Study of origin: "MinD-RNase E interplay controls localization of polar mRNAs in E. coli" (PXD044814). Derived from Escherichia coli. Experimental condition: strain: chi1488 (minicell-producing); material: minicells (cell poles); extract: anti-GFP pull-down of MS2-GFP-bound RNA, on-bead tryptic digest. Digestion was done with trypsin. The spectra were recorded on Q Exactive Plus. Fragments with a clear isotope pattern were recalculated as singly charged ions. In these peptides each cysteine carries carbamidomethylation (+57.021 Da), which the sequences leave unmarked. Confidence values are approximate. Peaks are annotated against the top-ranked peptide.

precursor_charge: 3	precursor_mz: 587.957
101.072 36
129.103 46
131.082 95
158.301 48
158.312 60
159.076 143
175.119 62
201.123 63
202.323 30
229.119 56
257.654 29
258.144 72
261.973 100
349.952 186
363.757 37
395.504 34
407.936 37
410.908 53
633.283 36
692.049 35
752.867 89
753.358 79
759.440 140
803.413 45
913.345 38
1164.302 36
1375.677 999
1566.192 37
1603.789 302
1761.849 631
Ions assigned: y1+ (175.119); y12+ (1375.677); y13++ (752.867); y14+ (1603.789); b2+ (159.076); b3+ (258.144); a2+ (131.082); parent+ (1761.849); internal VE-CO (201.123); internal VE (229.119)
Peptide call: SAVEPFIRDDMSPAAR
How sure: strong, 90%
Cleavages seen: 4 of 15
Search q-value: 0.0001
Organism: Escherichia coli
Order not fixed by the main ion series: S1-A2, P5-A15